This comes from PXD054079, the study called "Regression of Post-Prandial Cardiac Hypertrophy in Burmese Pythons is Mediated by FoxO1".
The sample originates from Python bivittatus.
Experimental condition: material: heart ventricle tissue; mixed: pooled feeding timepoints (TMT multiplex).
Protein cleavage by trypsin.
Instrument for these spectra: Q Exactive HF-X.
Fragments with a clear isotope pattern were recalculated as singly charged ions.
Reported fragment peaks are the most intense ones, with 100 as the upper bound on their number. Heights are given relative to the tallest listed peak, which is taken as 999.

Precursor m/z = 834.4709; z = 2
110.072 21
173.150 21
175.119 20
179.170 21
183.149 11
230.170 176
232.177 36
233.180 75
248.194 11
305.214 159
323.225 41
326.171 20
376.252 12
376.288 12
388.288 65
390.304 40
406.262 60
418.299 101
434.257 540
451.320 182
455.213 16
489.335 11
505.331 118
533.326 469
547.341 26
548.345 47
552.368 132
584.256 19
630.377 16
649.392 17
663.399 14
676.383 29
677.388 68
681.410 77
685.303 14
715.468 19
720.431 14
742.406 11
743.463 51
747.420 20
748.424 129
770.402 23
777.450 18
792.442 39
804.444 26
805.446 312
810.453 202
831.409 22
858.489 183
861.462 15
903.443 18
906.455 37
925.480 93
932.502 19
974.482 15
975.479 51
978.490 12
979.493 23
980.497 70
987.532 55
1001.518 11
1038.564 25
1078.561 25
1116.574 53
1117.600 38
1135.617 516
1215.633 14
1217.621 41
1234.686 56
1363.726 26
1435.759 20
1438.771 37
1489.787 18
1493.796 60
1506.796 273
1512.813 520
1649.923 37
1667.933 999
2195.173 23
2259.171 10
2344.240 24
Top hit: [TMTpro]-EVPLDEETK[TMTpro], probability 0.99
Chemical formula: C61[13C]14H124N12[15N]4O25
Mass error: -0.1 ppm
Share of listed intensity explained: 60%
Cleavages seen: 8 of 8
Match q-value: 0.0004
Taxon: Python bivittatus
Ion assignments: 305.214 whole tag | 326.171 internal PLD | 406.262 a1 | 434.257 b1 | 451.320 y1 | 455.213 internal PLDE | 505.331 a2 | 533.326 b2 | 552.368 y2 | 584.256 internal PLDEE | 630.377 b3 | 663.399 y3-H2O | 681.410 y3 | 685.303 internal PLDEET | 715.468 a4 | 743.463 b4 | 792.442 y4-H2O | 810.453 y4 | 858.489 b5 | 925.480 y5 | 987.532 b6 | 1038.564 y6 | 1116.574 b7 | 1117.600 y7-H2O | 1135.617 y7 | 1217.621 b8 | 1234.686 y8 | 1667.933 precursor